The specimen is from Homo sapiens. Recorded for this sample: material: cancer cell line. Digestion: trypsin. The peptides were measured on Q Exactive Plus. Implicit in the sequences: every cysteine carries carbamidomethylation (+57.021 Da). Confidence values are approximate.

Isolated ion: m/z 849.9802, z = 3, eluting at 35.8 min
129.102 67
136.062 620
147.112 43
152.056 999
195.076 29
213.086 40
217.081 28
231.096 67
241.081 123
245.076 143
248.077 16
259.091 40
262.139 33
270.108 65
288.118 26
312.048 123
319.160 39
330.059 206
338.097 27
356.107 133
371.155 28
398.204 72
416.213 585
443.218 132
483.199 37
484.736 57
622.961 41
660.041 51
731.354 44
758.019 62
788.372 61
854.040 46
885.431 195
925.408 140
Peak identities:
mz,ion
147.112,y1 +K
262.139,y2 +D
319.160,y3 +G
416.213,y4 +P
731.354,y7 +SEV
788.372,y8 +G
885.431,y9 +P
443.218,y9²⁺
259.091,b2 +EE
129.102,y1-H2O
398.204,y4-H2O
484.736,y10-H3PO4²⁺
241.081,b2-H2O
356.107,b3-H2O
231.096,a2
270.108,internal PGD
371.155,internal PGSE
Ranked matches:
- EEDEPEERS[Phospho]GDET[Phospho]PGSEVPGDK, 90%
Formula: C95H148N26O52P2
Error: -0.9 ppm
Matched intensity: 40%
Backbone bonds with an ion: 8 of 21
Order not fixed by the main ion series: D3-T13, S16-V18